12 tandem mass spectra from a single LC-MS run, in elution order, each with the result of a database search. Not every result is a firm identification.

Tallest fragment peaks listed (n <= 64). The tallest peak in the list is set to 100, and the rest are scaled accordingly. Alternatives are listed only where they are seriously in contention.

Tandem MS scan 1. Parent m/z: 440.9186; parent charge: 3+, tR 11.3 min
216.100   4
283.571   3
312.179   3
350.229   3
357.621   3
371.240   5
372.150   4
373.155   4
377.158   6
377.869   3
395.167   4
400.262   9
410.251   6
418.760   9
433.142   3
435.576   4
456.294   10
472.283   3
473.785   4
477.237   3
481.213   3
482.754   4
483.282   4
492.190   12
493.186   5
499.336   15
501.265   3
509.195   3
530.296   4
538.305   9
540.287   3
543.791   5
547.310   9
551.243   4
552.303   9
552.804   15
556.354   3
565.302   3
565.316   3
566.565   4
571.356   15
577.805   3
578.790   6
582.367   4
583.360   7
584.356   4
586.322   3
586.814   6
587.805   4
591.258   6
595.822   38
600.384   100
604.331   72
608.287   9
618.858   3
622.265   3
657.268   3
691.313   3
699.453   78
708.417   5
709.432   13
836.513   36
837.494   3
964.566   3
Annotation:
y_6++: 350.229
internal NEQ: 372.150
internal EQH-H2O: 377.158
internal EQH: 395.167
y_7-NH3++: 410.251
y_7++: 418.760
internal VTVR: 456.294
y_8-H2O++: 473.785
y_4: 499.336
y_9-H2O++: 538.305
y_9++: 547.310
y_5-H2O: 582.367
y_5-NH3: 583.360
y_10-NH3++: 595.822
y_5: 600.384
y_10++: 604.331
y_6: 699.453
y_7: 836.513
y_8: 964.566
Proposed peptide: LNEQHVTVRPK (0.99)
PTMs: none | Precursor mass error: +2.3 ppm | Share of listed intensity explained: 65% | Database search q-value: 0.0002 | Cleavage: one end was not made by the enzyme

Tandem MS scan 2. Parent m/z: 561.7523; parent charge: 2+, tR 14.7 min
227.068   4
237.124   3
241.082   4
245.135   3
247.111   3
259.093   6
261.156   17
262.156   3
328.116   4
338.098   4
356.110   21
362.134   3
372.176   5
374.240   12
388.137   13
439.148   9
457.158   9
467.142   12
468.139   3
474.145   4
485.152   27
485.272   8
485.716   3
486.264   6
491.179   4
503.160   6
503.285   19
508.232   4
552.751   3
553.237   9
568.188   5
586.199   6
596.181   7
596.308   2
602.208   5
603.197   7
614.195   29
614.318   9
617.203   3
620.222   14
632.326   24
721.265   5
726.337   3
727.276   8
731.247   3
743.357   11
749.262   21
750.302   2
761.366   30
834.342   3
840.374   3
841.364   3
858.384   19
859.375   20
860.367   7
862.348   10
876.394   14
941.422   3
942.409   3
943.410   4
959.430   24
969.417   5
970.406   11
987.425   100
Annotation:
internal D(-18.01)E: 227.068
a_2: 237.124
internal EE-H2O: 241.082
b_2-H2O: 247.111
internal EE: 259.093
y_2: 261.156
internal TD(-18.01)E: 328.116
internal D(-18.01)EE-H2O: 338.098
internal D(-18.01)EE: 356.110
b_3: 362.134
internal EEL: 372.176
y_3: 374.240
internal EEE: 388.137
internal TD(-18.01)EE: 457.158
internal D(-18.01)EEE: 485.152
y_4-H2O: 485.272
b_4: 491.179
y_4: 503.285
p-H2O++: 552.751
p-NH3++: 553.237
b_5-H2O: 602.208
y_5-H2O: 614.318
b_5: 620.222
y_5: 632.326
a_6: 721.265
b_6-H2O: 731.247
y_6-H2O: 743.357
b_6: 749.262
y_6: 761.366
y_7-H2O: 840.374
y_7-NH3: 841.364
y_7: 858.384
b_7: 862.348
y_8-H2O: 941.422
y_8-NH3: 942.409
y_8: 959.430
Proposed peptide: YTD(-18.01)EEELNK (0.50) or YT(-18.01)DEEELNK (0.30) or YTDE(-18.01)EELNK (0.05)

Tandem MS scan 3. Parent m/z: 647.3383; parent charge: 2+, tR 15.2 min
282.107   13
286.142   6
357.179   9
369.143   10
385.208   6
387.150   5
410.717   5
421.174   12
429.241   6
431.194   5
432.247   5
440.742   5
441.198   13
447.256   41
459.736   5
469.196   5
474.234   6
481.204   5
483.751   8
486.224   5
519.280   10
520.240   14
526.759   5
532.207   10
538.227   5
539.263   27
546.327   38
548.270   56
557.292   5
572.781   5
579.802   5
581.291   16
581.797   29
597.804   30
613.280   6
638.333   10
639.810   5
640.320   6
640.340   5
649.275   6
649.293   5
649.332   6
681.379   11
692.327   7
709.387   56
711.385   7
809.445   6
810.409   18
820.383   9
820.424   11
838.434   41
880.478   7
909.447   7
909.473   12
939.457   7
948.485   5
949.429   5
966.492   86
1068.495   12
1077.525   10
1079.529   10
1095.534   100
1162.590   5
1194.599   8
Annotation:
internal VEG: 286.142
internal VEGA: 357.179
b_4: 385.208
internal EGAE: 387.150
y_6-H2O++: 410.717
internal GAEY: 421.174
y_3-H2O: 429.241
y_3: 447.256
y_8++: 483.751
y_9-H2O++: 539.263
y_4: 546.327
y_9++: 548.270
y_10++: 597.804
p-H2O++: 638.333
y_5: 709.387
y_6-H2O: 820.424
y_6: 838.434
y_7: 909.473
y_8-H2O: 948.485
y_8: 966.492
y_9-H2O: 1077.525
y_9: 1095.534
y_10: 1194.599
Proposed peptide: VVEGAEYVK(+57.02)DK (0.65) or VVEGAEYVKDK(+57.02) (0.05) or other (0.30)

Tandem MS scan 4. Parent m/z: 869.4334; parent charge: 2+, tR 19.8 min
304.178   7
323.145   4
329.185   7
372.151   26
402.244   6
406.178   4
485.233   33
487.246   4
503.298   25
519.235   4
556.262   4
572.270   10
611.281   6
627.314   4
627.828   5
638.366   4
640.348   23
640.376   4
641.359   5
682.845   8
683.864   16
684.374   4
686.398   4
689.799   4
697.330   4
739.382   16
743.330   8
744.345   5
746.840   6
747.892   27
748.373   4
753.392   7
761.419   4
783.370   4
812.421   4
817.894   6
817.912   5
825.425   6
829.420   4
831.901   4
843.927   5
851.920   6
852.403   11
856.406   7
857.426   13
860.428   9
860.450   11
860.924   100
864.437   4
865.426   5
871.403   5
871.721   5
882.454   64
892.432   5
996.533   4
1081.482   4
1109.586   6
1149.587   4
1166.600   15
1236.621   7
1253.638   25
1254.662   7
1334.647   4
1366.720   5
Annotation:
internal GQH: 323.145
b_3: 372.151
y_3: 402.244
b_4: 485.233
y_4: 503.298
b_5: 572.270
b_6-H2O: 611.281
y_12++: 627.314
y_5: 640.348
y_13++: 683.864
y_14-NH3++: 739.382
b_7: 743.330
y_14++: 747.892
y_15++: 812.421
y_7: 825.425
b_8: 856.406
p-H2O++: 860.428
p-NH3++: 860.924
y_8-H2O: 864.437
y_8-NH3: 865.426
y_8: 882.454
b_11-NH3: 1081.482
y_10: 1109.586
y_11-NH3: 1149.587
y_11: 1166.600
y_12-NH3: 1236.621
y_12: 1253.638
y_13: 1366.720
Proposed peptide: NEQLSGNLGGQHTVQR (0.99)
PTMs: none | Precursor mass error: -1.8 ppm | Share of listed intensity explained: 70% | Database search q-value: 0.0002 | Cleavage: one end was not made by the enzyme

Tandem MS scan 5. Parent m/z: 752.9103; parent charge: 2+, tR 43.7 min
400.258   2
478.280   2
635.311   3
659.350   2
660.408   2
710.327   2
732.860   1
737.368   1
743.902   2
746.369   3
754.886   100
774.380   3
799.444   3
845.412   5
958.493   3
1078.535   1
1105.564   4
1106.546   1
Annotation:
b_4: 400.258
y_5: 659.350
b_6: 660.408
p-H2O++: 743.902
y_6: 774.380
y_7: 845.412
y_8: 958.493
y_9: 1105.564
Proposed peptide: K(+14.02)ASVFLADINQER (0.35) or other (0.65)

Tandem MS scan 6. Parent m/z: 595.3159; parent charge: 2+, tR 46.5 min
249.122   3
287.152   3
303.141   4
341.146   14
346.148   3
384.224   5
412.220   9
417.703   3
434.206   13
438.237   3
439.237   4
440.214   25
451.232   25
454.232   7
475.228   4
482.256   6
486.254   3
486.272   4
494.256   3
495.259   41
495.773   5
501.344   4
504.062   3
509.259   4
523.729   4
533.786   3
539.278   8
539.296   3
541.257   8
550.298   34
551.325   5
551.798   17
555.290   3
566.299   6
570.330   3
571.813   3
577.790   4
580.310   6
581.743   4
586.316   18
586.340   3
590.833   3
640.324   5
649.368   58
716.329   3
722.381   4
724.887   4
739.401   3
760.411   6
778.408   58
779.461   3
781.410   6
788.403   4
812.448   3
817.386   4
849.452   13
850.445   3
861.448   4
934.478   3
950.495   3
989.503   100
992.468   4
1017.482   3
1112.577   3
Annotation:
internal GT(-18.01)AE: 341.146
a_5: 384.224
b_5: 412.220
y_3-NH3: 434.206
y_3: 451.232
y_9-H2O++: 486.254
y_9++: 495.259
b_6: 541.257
y_4: 550.298
y_10++: 551.798
p-H2O++: 586.316
b_7: 640.324
y_5: 649.368
b_8: 739.401
y_6-H2O: 760.411
y_6: 778.408
y_7: 849.452
y_9: 989.503
Proposed peptide: SLGT(-18.01)AEVVFER (0.70) or other (0.30)

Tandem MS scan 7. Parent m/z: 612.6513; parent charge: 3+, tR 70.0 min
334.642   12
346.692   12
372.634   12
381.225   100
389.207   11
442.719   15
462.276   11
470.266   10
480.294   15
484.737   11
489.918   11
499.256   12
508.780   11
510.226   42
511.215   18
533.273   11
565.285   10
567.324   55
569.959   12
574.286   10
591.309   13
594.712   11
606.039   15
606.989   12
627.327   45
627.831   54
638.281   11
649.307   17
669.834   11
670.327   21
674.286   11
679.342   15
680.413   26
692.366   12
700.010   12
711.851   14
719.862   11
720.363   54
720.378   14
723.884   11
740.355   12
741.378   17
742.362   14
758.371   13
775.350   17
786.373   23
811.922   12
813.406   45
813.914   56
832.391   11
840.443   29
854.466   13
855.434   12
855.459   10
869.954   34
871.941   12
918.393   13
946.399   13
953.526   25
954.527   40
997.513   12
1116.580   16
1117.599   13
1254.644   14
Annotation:
y_3: 381.225
y_4: 480.294
internal WWH: 510.226
b_4-H2O: 565.285
y_5: 567.324
y_10++: 627.327
y_10++ iso1: 627.831
b_10-H2O++: 669.834
y_6: 680.413
a_5: 692.366
y_11-NH3++: 711.851
b_5: 720.363
y_12++: 813.406
y_12++ iso1: 813.914
y_7: 840.443
y_13++: 869.954
y_8: 953.526
y_9: 1116.580
Proposed peptide: PIWWHYLC(+57.02)ISVPHK (0.99)
PTMs: carbamidomethylation on C8 | Precursor mass error: -1.1 ppm | Share of listed intensity explained: 51% | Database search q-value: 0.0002

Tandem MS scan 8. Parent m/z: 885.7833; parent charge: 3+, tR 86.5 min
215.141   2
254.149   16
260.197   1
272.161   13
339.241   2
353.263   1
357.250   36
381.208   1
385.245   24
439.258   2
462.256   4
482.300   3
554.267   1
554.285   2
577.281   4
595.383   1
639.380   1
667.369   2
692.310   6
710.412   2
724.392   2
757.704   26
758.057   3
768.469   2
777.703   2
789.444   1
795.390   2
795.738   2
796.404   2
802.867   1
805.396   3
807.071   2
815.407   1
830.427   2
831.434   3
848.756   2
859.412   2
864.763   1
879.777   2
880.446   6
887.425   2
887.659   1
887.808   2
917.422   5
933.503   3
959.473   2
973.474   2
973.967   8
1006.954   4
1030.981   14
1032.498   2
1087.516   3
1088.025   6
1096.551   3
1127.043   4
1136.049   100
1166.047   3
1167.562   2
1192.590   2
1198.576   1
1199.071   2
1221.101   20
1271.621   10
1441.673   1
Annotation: -
Proposed peptide: unassigned

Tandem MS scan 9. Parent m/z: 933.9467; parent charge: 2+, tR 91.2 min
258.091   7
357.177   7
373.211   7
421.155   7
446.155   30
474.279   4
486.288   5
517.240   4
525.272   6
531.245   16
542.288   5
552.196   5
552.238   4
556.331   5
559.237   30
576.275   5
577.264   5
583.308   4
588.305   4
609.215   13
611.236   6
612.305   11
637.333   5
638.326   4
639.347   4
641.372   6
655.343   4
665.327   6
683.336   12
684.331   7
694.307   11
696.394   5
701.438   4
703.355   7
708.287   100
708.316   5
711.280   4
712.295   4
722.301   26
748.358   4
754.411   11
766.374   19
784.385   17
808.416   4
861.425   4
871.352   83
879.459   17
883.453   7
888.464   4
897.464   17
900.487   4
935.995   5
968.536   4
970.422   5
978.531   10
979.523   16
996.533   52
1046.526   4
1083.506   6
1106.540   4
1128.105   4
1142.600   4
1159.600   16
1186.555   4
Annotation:
internal PC(+57.02): 258.091
b_3: 357.177
internal SATL: 373.211
internal YPC(+57.02): 421.155
internal PC(+57.02)MG: 446.155
b_5: 525.272
internal YPC(+57.02)M: 552.196
internal PC(+57.02)MGI: 559.237
y_5: 611.236
b_6: 612.305
a_7: 655.343
b_7-H2O: 665.327
b_7: 683.336
y_6: 708.287
b_8-H2O: 766.374
b_8: 784.385
y_7: 871.352
b_9-H2O: 879.459
b_9: 897.464
a_10: 968.536
y_8: 970.422
b_10-H2O: 978.531
b_10: 996.533
y_9: 1083.506
b_11: 1159.600
Proposed peptide: EINPASATLVYPC(+57.02)MGIM (0.99)
PTMs: carbamidomethylation on C13 | Precursor mass error: +3.4 ppm | Share of listed intensity explained: 67% | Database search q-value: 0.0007 | Cleavage: one end was not made by the enzyme

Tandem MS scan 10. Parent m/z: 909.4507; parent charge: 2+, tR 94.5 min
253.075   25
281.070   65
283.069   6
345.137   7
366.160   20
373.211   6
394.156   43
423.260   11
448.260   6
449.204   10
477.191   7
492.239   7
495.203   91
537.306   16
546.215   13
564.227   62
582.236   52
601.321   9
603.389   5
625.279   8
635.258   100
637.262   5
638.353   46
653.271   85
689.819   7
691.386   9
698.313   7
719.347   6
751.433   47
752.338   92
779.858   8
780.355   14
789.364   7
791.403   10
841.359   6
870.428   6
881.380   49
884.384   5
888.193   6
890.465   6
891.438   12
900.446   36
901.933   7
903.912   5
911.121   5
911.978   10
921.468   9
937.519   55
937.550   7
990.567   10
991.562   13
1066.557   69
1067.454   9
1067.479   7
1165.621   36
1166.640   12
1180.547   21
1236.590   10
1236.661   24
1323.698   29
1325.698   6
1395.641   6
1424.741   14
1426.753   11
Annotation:
a_2: 253.075
b_2: 281.070
a_3: 366.160
internal LTSA: 373.211
b_3: 394.156
y_3: 423.260
b_4-H2O: 477.191
b_4: 495.203
y_4: 537.306
b_5-H2O: 564.227
b_5: 582.236
a_6: 625.279
b_6-H2O: 635.258
y_5: 638.353
b_6: 653.271
b_12-NH3++: 689.819
b_12++: 698.313
y_6: 751.433
b_7: 752.338
b_13++: 779.858
b_8: 881.380
p-H2O++: 900.446
y_7: 937.519
y_8: 1066.557
b_9: 1067.454
y_9: 1165.621
b_10: 1180.547
y_10: 1236.661
y_11: 1323.698
b_12: 1395.641
y_12: 1424.741
Proposed peptide: C(+39.99)HLTSAVEWLTNYIK (0.75) or other (0.25)

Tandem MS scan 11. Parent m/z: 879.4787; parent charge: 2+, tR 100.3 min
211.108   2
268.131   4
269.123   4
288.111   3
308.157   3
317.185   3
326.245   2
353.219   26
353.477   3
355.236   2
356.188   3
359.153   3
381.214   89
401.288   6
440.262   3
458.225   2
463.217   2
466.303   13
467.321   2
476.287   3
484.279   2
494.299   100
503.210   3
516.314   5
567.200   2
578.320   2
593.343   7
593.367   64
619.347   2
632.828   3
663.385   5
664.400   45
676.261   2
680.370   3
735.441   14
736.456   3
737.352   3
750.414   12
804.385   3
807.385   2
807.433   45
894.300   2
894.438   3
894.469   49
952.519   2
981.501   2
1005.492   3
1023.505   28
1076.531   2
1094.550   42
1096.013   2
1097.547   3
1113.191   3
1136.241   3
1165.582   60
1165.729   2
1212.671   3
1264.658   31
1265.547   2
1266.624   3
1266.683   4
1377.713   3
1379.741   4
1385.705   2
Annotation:
b_2: 211.108
b_3: 268.131
internal LIV: 326.245
a_4: 353.219
internal IVAA: 355.236
b_4: 381.214
y_3: 401.288
internal SFDI: 463.217
a_5: 466.303
b_5-H2O: 476.287
b_5: 494.299
y_4: 516.314
b_6: 593.367
y_12++: 632.828
y_5: 663.385
b_7: 664.400
y_13-H2O++: 680.370
b_8: 735.441
y_6: 750.414
y_7: 807.433
y_8: 894.469
y_9-H2O: 1005.492
y_9: 1023.505
y_10-H2O: 1076.531
y_10: 1094.550
y_11: 1165.582
y_12: 1264.658
Proposed peptide: IN(-17.03)GLIVAAESGSFDILR (0.70) or other (0.30)

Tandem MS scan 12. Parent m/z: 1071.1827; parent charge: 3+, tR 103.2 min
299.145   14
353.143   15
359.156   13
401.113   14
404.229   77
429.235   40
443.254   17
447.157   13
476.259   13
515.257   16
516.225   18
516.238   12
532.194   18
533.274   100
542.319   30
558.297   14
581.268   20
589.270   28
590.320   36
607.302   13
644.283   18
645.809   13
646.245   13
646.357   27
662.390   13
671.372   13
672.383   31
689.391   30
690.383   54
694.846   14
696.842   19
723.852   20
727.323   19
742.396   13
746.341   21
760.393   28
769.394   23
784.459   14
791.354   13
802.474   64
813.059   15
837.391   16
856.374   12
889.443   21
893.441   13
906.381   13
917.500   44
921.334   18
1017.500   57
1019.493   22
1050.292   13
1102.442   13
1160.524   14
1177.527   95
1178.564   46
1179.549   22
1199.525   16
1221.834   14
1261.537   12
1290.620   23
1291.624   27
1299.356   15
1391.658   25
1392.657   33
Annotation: -
Proposed peptide: no confident match

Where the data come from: This sample is of Adineta vaga origin. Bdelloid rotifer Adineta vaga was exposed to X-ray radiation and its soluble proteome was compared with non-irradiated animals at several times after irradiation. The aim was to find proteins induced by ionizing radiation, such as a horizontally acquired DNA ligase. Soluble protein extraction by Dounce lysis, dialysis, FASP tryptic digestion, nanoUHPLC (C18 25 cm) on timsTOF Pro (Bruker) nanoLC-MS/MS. Sample details: material: whole animal soluble protein extract. Digestion protease: trypsin. Which instrument? timsTOF Pro.